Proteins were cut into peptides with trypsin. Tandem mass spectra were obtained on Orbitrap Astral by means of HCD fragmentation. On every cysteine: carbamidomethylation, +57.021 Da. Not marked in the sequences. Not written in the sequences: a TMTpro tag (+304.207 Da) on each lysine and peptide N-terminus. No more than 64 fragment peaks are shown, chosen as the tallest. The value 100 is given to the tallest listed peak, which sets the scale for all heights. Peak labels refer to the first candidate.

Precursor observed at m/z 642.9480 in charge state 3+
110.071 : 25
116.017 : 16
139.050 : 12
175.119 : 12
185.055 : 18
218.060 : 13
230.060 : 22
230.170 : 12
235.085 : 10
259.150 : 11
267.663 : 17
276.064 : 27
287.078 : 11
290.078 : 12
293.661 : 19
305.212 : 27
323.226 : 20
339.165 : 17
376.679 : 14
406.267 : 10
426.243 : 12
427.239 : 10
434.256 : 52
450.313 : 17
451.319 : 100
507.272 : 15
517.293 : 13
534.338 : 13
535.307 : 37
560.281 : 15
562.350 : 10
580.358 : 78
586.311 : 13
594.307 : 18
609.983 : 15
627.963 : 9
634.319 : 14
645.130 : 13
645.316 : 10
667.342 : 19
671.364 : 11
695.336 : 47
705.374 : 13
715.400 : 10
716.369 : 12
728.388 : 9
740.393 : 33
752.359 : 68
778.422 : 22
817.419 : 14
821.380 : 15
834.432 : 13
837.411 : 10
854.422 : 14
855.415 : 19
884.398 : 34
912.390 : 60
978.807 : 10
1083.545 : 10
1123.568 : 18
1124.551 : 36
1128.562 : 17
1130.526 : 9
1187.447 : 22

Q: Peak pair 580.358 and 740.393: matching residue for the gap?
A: Taking the difference yields 160.035, in agreement with cysteine (C) with carbamidomethylation, residue mass 160.031.

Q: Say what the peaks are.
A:
- internal-CG, 218.060
- internal-CD, 276.064
- internal-CE, 290.078
- intact tag, 305.212
- a1, 406.267
- b1, 434.256
- y1, 451.319
- b2-H2O, 517.293
- b2, 535.307
- y2-H2O, 562.350
- y2, 580.358
- a3, 667.342
- b3, 695.336
- y3, 740.393
- b4, 752.359
- y4-H2O, 837.411
- y4, 855.415
- a5, 884.398
- b5, 912.390
- b7, 1187.447

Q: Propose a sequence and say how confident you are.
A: ETCGCCDCEK, secure, 99%